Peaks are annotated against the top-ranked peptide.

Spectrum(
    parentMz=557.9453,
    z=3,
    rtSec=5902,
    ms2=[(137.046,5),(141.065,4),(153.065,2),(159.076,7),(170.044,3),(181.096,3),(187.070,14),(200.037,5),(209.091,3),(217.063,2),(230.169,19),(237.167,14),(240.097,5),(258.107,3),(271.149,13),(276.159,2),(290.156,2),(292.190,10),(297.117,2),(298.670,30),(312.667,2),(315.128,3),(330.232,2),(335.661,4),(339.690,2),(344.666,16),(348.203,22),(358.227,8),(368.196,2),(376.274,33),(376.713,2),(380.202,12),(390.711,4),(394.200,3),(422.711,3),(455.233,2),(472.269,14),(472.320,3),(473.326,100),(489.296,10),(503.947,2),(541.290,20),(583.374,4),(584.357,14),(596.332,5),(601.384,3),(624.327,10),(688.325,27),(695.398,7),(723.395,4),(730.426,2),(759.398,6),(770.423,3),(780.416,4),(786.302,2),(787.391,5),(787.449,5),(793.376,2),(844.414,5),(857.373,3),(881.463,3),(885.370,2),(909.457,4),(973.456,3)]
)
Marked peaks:
m/z 376.274: y1 +K(+229.16)
m/z 473.326: y2 +P
m/z 237.167: y2^2
m/z 601.384: y3 +Q
m/z 730.426: y4 +E
m/z 787.449: y5 +G
m/z 358.227: b1 +(+229.16)-Q
m/z 472.269: b2 +N
m/z 786.302: b4 +S(+79.97)M(+15.99)
m/z 885.370: b5 +V
m/z 583.374: y3-H2O
m/z 584.357: y3-NH3
m/z 770.423: y5-NH3
m/z 541.290: b3-H3PO4
m/z 688.325: b4-H3PO4
m/z 787.391: b5-H3PO4
m/z 844.414: b6-H3PO4
m/z 973.456: b7-H3PO4
m/z 330.232: a1
m/z 857.373: a5
m/z 159.076: internal GE-CO
m/z 187.070: internal GE
m/z 240.097: internal EQ-H2O
m/z 258.107: internal EQ
m/z 297.117: internal GEQ-H2O
m/z 315.128: internal GEQ
m/z 230.169: cleaved tag
Likeliest peptide: (+229.16)-QNS(+79.97)M(+15.99)VGEQPK(+229.16) (prob. 99%)
Mods: a TMT 6/10/11-plex tag on the N-terminus, phosphorylation on S3, oxidation on M4 and a TMT 6/10/11-plex tag on K10; Formula: C61[13C]8H117N16[15N]2O25PS; Calculated mass: 1670.8105 Da; Error: +2.2 ppm; Bonds covered: 8 of 9; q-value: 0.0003; From protein: Uncharacterized protein (CHLRE_10g450450v5, A0A2K3DB52)

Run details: The material is from Chlamydomonas reinhardtii. The peptides come from proteins digested with trypsin. Precursors were fragmented using HCD.